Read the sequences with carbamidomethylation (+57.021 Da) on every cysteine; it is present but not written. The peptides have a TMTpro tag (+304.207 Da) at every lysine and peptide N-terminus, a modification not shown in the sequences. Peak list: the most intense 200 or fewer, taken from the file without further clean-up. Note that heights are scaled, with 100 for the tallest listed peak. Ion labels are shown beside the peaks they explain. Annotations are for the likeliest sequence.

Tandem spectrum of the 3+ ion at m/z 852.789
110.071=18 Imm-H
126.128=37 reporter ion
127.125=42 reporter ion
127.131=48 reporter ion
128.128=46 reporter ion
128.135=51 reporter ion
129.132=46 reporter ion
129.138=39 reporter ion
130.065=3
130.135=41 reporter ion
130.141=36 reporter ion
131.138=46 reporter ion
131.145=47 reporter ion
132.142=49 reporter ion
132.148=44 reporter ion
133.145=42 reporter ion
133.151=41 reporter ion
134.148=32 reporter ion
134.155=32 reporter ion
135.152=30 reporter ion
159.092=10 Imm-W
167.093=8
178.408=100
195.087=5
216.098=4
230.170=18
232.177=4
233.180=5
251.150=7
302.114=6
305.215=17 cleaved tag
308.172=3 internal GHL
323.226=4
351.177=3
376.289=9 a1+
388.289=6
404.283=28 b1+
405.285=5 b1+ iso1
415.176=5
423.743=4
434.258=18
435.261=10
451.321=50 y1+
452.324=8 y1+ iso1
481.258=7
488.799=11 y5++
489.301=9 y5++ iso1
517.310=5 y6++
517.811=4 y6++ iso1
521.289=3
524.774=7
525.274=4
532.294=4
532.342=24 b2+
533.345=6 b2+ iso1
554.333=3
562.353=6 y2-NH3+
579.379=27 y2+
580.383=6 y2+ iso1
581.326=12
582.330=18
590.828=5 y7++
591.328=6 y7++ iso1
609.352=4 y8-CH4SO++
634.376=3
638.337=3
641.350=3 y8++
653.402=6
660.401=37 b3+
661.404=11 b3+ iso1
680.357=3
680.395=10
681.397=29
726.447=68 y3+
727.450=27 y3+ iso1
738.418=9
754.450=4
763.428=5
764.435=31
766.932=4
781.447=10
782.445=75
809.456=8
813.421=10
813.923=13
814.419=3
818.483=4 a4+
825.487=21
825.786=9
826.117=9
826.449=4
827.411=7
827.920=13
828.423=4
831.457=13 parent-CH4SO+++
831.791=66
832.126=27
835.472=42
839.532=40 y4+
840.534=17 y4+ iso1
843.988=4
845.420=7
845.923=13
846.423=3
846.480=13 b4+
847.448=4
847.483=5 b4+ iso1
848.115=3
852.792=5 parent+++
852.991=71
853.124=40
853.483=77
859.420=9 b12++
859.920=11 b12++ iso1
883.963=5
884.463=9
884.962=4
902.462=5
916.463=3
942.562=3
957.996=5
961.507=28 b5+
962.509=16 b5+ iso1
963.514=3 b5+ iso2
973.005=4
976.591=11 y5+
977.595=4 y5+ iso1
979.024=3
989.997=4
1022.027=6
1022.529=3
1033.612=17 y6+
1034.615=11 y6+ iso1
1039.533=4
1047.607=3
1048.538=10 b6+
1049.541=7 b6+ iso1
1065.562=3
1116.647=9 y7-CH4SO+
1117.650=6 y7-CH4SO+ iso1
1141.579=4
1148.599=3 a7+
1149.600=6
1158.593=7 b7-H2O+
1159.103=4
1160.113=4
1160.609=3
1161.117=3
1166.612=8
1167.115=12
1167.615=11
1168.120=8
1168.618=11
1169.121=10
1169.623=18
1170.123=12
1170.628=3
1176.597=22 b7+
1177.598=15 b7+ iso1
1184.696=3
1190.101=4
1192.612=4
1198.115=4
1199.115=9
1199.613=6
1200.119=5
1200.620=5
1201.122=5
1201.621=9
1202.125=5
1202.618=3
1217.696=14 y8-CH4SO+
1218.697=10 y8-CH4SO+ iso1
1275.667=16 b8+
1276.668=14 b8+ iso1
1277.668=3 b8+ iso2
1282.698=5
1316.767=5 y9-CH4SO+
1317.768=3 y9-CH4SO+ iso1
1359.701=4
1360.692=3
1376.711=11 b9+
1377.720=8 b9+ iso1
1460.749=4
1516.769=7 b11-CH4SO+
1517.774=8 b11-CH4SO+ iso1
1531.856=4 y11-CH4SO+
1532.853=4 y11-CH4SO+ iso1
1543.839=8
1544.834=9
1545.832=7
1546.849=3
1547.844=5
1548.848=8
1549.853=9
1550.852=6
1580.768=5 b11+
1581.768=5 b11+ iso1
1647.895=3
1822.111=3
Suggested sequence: VQQWDSQVTM(+15.99)GHLFQK
Estimated confidence: confident
Modifications: oxidation on M10 | Molecular formula: C102[13C]14H180N26[15N]4O32S | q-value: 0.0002 | Species: Homo sapiens | Measured neutral mass: 2555.345 Da

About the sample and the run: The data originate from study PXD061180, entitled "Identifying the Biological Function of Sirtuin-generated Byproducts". Sample: Homo sapiens. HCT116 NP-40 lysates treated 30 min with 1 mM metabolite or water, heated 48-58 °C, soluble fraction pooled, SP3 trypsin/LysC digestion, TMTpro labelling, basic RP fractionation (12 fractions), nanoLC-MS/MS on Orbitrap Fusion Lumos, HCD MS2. The sample: strain: HCT116; material: cell lysate; extract: soluble fraction after 48-58 °C heat gradient; multiplexed treatments: water control, O-acetyl-ADP-ribose, ADP-ribose, nicotinamide, NAD, AMP (1 mM each). The digestion used trypsin. Data were collected with HCD fragmentation on Orbitrap Fusion Lumos.